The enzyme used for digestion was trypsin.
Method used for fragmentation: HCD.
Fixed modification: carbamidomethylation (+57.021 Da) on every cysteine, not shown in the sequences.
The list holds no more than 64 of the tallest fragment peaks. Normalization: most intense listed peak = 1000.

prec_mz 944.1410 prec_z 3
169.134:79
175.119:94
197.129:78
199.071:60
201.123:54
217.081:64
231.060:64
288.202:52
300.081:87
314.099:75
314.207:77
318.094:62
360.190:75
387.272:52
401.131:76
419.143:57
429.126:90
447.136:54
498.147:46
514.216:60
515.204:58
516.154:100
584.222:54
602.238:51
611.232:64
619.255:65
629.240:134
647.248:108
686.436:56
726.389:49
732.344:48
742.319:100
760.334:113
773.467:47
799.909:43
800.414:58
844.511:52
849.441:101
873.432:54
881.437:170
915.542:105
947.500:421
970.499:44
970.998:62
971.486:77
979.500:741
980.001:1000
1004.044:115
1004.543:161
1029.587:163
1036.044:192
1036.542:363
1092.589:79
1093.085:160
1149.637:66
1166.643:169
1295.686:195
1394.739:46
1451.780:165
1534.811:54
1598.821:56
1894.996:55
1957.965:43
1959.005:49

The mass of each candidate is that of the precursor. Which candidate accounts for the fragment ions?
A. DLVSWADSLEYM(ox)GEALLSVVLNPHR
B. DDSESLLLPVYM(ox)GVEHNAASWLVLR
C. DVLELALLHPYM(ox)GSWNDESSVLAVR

The answer is B. Matched ions (b and y): 1 for A, 26 for B and 1 for C.

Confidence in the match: very strong, 99%
Assignments: {"y17^2 iso1": 980.001, "y17^2": 979.500, "y17-CH4SO^2": 947.500, "y18^2 iso1": 1036.542, "y11": 1295.686, "y18^2": 1036.044, "y15^2": 881.437, "y10": 1166.643, "y13": 1451.780, "y9": 1029.587, "y18-CH4SO^2 iso1": 1004.543, "y19^2 iso1": 1093.085, "b6-H2O": 629.240, "y18-CH4SO^2": 1004.044, "b7": 760.334, "b6": 647.248, "y8": 915.542, "y15-CH4SO^2": 849.441, "b5-H2O": 516.154, "b7-H2O": 742.319, "y1": 175.119, "b4-H2O": 429.126, "b3-H2O": 300.081, "int PV-CO": 169.134, "y19^2": 1092.589, "int PV": 197.129, "int SLL": 314.207, "int PVY": 360.190, "a6": 619.255, "int SE": 217.081, "b2": 231.060, "b3": 318.094, "y17-NH3^2": 970.998, "int SE-H2O": 199.071, "y14^2 iso1": 800.414, "a4": 419.143, "y5": 686.436, "y14": 1598.821, "int SL": 201.123, "y14-CH4SO": 1534.811, "b4": 447.136, "b8": 873.432, "y3": 387.272, "y2": 288.202, "y7": 844.511, "y13^2": 726.389, "a7": 732.344, "y6": 773.467, "y12": 1394.739, "y17-H2O^2": 970.499, "y14^2": 799.909, "y17": 1957.965}